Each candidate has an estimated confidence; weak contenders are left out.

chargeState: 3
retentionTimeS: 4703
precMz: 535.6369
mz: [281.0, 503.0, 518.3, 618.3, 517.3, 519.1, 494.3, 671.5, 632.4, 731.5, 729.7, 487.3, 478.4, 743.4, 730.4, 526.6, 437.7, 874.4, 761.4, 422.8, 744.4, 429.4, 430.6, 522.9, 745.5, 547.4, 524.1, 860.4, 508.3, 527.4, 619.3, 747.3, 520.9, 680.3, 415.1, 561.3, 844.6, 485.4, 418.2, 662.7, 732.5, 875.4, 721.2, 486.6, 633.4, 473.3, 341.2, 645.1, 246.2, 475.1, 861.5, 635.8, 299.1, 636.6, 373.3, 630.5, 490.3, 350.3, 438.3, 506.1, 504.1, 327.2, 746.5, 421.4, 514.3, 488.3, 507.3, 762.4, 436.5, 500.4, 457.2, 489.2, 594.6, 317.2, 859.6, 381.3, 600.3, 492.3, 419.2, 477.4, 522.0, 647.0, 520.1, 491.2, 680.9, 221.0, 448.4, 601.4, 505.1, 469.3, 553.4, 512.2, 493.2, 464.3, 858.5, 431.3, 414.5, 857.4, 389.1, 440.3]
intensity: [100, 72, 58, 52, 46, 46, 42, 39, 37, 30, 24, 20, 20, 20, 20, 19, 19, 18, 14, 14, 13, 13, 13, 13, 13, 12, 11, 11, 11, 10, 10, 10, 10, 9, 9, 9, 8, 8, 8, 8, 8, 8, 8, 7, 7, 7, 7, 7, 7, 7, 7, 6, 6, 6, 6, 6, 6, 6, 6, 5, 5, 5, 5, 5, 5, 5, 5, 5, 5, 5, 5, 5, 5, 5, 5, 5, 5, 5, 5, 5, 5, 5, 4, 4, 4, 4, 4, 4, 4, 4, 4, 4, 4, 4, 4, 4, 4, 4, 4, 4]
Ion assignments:
  246.2 y2 +VK
  317.2 y3 +A
  418.2 y4 +T
  547.4 y5 +E
  731.5 y7 +LA
  844.6 y8 +L
  422.8 y8²⁺
  761.4 b7
  874.4 b8 +L
  437.7 b8²⁺
  680.3 b13²⁺
  341.2 b4-NH3
  743.4 b7-H2O
  520.9 b10-H2O²⁺
  671.5 b13-H2O²⁺
  485.4 b9-H2O²⁺ or y9-H2O²⁺
  494.3 y9²⁺ or b9²⁺
  618.3 y6 or b6
  732.5 y7+i
  762.4 b7+i
  875.4 b8+i
Interpretation: QTAGFLE[+14.0157]LLAETAVK
Estimated confidence: low
Other possibilities: QTAGFLELLAE[+14.0157]TAVK, very low
Same sequence; the site is what is uncertain.

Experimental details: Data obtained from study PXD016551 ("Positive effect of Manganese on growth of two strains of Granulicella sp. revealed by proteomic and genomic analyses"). The sample comes from Granulicella sp. The proteins underwent trypsin digestion. Fragment spectra were generated by CID and measured on LTQ Orbitrap Velos. Low-resolution MS/MS; allow 0.5 m/z on fragment masses.